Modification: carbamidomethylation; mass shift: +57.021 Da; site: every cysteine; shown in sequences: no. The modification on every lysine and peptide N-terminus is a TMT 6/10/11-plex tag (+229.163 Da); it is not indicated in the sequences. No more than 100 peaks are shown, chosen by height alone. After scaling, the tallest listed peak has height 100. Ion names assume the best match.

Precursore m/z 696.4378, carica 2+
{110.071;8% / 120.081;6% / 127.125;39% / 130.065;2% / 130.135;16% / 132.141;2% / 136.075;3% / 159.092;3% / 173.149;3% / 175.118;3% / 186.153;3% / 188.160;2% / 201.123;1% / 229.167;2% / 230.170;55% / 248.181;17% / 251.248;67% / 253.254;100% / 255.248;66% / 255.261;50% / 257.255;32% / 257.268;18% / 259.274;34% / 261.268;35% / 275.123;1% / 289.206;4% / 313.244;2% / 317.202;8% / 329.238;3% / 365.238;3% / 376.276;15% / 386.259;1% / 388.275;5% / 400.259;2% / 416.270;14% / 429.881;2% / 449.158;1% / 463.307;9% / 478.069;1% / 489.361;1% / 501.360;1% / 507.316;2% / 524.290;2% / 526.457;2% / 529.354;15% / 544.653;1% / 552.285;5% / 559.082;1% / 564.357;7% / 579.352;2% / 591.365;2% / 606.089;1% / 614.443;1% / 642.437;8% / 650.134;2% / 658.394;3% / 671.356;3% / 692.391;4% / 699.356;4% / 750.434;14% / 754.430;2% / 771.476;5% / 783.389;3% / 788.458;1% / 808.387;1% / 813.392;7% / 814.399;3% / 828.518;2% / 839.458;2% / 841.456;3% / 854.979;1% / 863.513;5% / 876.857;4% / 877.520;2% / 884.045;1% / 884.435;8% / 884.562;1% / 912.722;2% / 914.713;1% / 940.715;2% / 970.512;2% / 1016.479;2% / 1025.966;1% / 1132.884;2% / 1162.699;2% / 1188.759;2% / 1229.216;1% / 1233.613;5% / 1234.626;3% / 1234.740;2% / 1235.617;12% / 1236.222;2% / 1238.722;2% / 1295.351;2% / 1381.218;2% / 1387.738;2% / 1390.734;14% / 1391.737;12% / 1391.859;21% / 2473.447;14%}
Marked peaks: y1 +K = 376.276; y2 +S = 463.307; y3 +T = 564.357; y4 +W = 750.434; y5 +I = 863.513; b1 +S = 317.202; b2 +V = 416.270; b3 +I = 529.354; b4 +I = 642.437; b5 +W = 828.518; a1 = 289.206; a2 = 388.275; a3 = 501.360; a4 = 614.443; prec = 1391.859; imm. W = 159.092; tag ion = 230.170; reporter = 127.125; reporter = 130.135
Candidate peptides:
* SVIIWTSK (90%)
Modifications: only the fixed ones
Molecular formula: C60[13C]8H112N12[15N]2O16
Calculated mass: 1390.8590 Da
Precursor error: +1.5 ppm
Explained intensity: 28%
From protein: Intraflagellar transport protein 122 homolog (MGAL_10B077125, A0A8B6FY18)
Protein's organism: Mytilus galloprovincialis
Stretches of unproven order: none

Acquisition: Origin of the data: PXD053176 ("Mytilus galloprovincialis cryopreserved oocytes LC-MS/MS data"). Sample source (organism): Mytilus galloprovincialis. The peptides result from digestion with trypsin. Acquired on LTQ Orbitrap Elite.